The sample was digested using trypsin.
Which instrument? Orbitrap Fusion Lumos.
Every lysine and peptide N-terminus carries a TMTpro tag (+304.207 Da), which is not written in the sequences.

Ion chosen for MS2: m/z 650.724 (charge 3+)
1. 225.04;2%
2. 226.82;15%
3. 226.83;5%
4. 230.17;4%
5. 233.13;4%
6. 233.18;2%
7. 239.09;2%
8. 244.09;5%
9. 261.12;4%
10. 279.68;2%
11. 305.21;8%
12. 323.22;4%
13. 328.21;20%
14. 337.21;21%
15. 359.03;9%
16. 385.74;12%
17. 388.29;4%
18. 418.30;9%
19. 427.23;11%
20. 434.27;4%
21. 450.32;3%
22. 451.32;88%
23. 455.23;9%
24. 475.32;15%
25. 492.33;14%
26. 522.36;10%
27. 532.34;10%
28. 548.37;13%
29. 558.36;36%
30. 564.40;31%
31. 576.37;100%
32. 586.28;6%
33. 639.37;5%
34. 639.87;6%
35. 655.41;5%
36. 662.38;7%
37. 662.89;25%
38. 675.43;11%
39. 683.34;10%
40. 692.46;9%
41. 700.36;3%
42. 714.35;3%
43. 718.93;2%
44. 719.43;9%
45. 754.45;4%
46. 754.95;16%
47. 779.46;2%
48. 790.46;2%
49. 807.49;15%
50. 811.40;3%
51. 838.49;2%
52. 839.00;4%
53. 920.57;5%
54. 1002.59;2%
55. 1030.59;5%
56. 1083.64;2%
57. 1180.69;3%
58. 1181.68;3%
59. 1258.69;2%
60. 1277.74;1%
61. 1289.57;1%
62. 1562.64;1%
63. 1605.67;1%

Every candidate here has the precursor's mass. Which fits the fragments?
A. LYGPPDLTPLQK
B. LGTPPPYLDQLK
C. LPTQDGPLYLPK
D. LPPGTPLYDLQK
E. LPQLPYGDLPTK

B; LGTPPPYLDQLK.

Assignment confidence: 99%
Peak identities: internal-PY-CO 233.13, internal-DQ 244.09, internal-PY 261.12, intact tag 305.21, b1 418.30, y1 451.32, internal-PPPY 455.23, b2 475.32, a3 548.37, b3-H2O 558.36, y2 564.40, b3 576.37, internal-PPYLD 586.28, y8^2 639.37, y8^2 isotope 639.87, b4-H2O 655.41, y3-NH3 675.43, internal-PPPYLD 683.34, y3 692.46, internal-PPYLDQ 714.35, y4-NH3 790.46, y4 807.49, y5 920.57, a7 1002.59, b7 1030.59, y6 1083.64, y7 1180.69, y7 isotope 1181.68, b9 1258.69, y8 1277.74